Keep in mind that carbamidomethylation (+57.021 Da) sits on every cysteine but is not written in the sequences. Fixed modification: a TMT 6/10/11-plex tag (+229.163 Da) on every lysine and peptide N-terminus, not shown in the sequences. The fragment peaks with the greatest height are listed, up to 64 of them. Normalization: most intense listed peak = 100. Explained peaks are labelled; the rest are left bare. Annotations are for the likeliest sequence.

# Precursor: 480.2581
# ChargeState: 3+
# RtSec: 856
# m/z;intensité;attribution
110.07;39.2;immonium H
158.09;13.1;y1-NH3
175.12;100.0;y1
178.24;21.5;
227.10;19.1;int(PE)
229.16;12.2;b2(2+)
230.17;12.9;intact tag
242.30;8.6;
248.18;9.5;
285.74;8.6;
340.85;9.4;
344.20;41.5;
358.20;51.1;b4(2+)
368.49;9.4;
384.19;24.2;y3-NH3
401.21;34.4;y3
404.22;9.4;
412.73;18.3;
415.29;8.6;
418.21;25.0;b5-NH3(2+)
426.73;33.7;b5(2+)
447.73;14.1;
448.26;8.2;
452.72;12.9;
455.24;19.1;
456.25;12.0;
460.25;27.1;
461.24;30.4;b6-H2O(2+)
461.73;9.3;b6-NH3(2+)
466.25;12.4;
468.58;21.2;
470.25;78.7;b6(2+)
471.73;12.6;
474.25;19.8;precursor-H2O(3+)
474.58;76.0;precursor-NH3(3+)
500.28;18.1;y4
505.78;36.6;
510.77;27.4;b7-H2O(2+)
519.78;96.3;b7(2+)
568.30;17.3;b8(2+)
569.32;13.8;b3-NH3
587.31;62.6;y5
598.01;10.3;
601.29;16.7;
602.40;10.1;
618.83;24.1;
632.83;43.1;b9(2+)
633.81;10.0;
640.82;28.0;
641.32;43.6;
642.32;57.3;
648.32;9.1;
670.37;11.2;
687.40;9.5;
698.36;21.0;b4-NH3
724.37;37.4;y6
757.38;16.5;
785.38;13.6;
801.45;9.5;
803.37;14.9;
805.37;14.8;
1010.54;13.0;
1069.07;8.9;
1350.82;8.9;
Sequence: AREEHSVPER [confident, 99%]
Mods: only the fixed ones
Molecular formula: C57[13C]4H100N19[15N]O20
Theoretical neutral mass: 1437.7527 Da
Mass error: -0.2 ppm
Precursor neutral mass: 1437.752 Da
Residues whose order the peaks leave open: A1-R2

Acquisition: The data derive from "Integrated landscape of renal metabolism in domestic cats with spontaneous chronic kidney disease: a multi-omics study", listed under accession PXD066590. The sample material stems from Felis catus. Experimental condition: material: kidney medulla. Digestion enzyme: trypsin. Instrument of acquisition: Orbitrap Fusion Lumos.